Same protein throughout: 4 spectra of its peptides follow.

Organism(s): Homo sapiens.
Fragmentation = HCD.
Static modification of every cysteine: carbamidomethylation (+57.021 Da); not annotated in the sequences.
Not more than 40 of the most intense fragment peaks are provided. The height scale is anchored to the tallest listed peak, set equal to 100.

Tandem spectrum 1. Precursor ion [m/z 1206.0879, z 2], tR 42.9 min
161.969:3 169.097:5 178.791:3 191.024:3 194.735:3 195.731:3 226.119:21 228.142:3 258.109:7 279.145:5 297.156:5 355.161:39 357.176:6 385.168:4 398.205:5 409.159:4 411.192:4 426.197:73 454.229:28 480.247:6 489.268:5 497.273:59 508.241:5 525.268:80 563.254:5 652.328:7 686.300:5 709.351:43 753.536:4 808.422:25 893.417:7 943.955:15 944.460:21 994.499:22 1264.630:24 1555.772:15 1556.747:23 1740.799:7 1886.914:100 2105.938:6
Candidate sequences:
1. APQEVPYAYQGNVWVGYDNIK (confidence 0.99)
Fragment ions:
489.268 → y4
652.328 → y5
709.351 → y6
808.422 → y7
994.499 → y8
1264.630 → y11
1555.772 → y13
1886.914 → y16
943.955 → y16^2
169.097 → b2
297.156 → b3
426.197 → b4
525.268 → b5
279.145 → b3-H2O
508.241 → b5-NH3
398.205 → a4
497.273 → a5
226.119 → internal PQ
258.109 → internal QE
355.161 → internal PQE
357.176 → internal QEV
454.229 → internal PQEV
944.460 → y16^2 13C

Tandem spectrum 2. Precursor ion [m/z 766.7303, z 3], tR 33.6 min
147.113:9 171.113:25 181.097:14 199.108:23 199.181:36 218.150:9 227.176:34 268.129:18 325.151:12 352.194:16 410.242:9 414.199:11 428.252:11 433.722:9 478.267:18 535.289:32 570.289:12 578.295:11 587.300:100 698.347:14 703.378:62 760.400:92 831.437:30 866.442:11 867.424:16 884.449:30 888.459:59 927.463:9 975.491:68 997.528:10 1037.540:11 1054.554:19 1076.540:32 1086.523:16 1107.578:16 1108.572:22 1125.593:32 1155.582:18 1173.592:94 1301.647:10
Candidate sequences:
1. ILSNPSNTGIGAPTSGAGPAGPYAK (confidence 0.99)
Fragment ions:
147.113 → y1
218.150 → y2
478.267 → y4
535.289 → y5
703.378 → y7
352.194 → y7^2
760.400 → y8
831.437 → y9
888.459 → y10
975.491 → y11
1076.540 → y12
1173.592 → y13
587.300 → y13^2
1301.647 → y15
227.176 → b2
428.252 → b4
884.449 → b9
997.528 → b10
1054.554 → b11
1125.593 → b12
1155.582 → y13-H2O
578.295 → y13-H2O^2
927.463 → y21-NH3^2
410.242 → b4-H2O
866.442 → b9-H2O
867.424 → b9-NH3
1107.578 → b12-H2O
1108.572 → b12-NH3
199.181 → a2
171.113 → internal GI
181.097 → internal PT-H2O
199.108 → internal PT
414.199 → internal PTSGA
570.289 → internal PSNTGI

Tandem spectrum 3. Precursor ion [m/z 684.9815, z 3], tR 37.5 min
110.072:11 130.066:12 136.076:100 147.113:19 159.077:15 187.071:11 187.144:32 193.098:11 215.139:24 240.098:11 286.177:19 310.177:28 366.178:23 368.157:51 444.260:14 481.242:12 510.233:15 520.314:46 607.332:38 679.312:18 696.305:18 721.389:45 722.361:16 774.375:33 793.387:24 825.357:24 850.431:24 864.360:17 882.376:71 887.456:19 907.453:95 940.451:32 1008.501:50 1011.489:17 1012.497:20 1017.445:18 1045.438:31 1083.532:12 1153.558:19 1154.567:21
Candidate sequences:
1. DLHGSWEGYTGENSPLYK (confidence 0.99)
Fragment ions:
147.113 → y1
310.177 → y2
520.314 → y4
721.389 → y6
850.431 → y7
907.453 → y8
1008.501 → y9
679.312 → y12^2
366.178 → b3
510.233 → b5
696.305 → b6
825.357 → b7
882.376 → b8
1045.438 → b9
1153.558 → y10-H2O
864.360 → b8-H2O
1017.445 → a9
159.077 → internal TG
187.071 → internal EG
110.072 → Imm-H
136.076 → Imm-Y
1154.567 → y10-H2O 13C

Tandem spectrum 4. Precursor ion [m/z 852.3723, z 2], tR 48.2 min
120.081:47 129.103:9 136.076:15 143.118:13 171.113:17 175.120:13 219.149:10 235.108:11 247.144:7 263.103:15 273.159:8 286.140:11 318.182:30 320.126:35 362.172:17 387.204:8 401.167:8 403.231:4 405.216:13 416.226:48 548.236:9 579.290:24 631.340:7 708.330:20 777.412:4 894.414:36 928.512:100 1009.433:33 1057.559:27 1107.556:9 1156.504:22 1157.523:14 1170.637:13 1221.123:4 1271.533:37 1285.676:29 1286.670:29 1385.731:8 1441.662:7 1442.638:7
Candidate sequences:
1. FDGLDFDWEYPGSR (confidence 0.99)
Fragment ions:
175.120 → y1
416.226 → y4
579.290 → y5
708.330 → y6
894.414 → y7
1009.433 → y8
1156.504 → y9
1271.533 → y10
1441.662 → y12
263.103 → b2
320.126 → b3
548.236 → b5
235.108 → a2
143.118 → internal GL-CO
171.113 → internal GL
286.140 → internal DGL
401.167 → internal DGLD
120.081 → Imm-F
136.076 → Imm-Y

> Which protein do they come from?
Acidic mammalian chitinase (CHIA, Q9BZP6).

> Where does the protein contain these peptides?
FDGLDFDWEYPGSR (132-145), DLHGSWEGYTGENSPLYK (213-230), ILSNPSNTGIGAPTSGAGPAGPYAK (272-296), APQEVPYAYQGNVWVGYDNIK (320-340).

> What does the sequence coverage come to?
That is 78 of 476 residues, so 16%.